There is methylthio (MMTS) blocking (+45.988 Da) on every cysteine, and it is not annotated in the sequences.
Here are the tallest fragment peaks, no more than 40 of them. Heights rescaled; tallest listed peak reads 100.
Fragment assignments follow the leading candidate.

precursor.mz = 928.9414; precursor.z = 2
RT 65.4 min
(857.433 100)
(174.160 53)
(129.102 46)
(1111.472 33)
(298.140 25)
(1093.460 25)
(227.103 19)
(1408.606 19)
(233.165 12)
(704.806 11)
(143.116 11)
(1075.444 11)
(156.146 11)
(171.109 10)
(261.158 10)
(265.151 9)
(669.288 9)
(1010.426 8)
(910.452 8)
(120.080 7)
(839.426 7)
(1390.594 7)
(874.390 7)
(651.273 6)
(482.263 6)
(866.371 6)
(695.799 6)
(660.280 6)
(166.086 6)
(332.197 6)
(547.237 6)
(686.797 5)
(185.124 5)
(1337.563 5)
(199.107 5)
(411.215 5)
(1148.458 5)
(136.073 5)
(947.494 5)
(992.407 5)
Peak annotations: immonium F at 120.08, y1 at 166.09, a2 at 233.17, b2 at 261.16, y2 at 265.15, internal PEA at 298.14, b3 at 332.20, internal PEAIA at 482.26, b8 at 866.37, b10-H2O at 992.41, b10 at 1010.43, b11-H2O at 1093.46, b11 at 1111.47, b13 at 1337.56, b14-H2O at 1390.59, b14 at 1408.61
Proposed peptides:
1. FIAEGSNM[+15.9949]GSTPEAIAVF, firm, 99%
Elemental formula: C82H125N19O28S
Calculated monoisotopic mass: 1855.8662 Da
Intensity explained: 34%
Cleavages seen: 9 of 17
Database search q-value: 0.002
Source protein: NADP-specific glutamate dehydrogenase 1 (GDH1, P07262)
Residues: 334-351
Organism: Saccharomyces cerevisiae
Measured neutral mass: 1855.868 Da
Order taken from the database: F1-I2, E4-M8, G9-S10, P12-E13, I15-A16

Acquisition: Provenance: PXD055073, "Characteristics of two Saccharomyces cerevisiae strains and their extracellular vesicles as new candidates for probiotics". Sample origin: Saccharomyces cerevisiae. Sample conditions: material: extracellular vesicles. Digest: trypsin. Measurements were performed with Q Exactive as the instrument.